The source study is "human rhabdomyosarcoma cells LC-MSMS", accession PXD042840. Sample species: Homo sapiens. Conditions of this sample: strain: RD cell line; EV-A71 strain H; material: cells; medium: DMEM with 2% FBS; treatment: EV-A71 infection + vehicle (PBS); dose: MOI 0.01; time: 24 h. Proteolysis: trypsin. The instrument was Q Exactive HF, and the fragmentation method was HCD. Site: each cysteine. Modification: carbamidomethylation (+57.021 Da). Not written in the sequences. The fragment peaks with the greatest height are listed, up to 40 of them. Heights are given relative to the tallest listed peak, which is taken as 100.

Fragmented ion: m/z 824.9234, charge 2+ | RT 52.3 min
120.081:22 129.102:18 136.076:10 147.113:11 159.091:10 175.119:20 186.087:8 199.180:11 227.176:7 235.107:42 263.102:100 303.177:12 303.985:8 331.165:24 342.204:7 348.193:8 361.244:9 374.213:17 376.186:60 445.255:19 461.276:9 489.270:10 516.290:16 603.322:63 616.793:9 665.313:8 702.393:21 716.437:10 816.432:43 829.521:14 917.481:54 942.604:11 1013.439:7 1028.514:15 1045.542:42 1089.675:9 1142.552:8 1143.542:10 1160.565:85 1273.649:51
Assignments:
m/z 175.119: y1+
m/z 303.177: y2+
m/z 374.213: y3+
m/z 445.255: y4+
m/z 516.290: y5+
m/z 603.322: y6+
m/z 702.393: y7+
m/z 816.432: y8+
m/z 917.481: y9+
m/z 1045.542: y10+
m/z 1160.565: y11+
m/z 1273.649: y12+
m/z 263.102: b2+
m/z 376.186: b3+
m/z 489.270: b4+
m/z 1142.552: y11-H2O+
m/z 1143.542: y11-NH3+
m/z 1028.514: b9-H2O+
m/z 235.107: a2+
m/z 348.193: a3+
m/z 461.276: a4+
m/z 199.180: int. IL-CO
m/z 227.176: int. IL
m/z 342.204: int. ILD
m/z 120.081: F immonium
Call: N(+0.98)FILDQTNVSAAAQR
Estimated confidence: secure
Chemical formula: C70H113N21O25
Explained intensity: 82%
Bonds covered: 13 of 14
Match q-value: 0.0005
From protein: Heterogeneous nuclear ribonucleoprotein U (HNRNPU, Q00839)
Location: 576-590
Precursor neutral mass: 1647.832 Da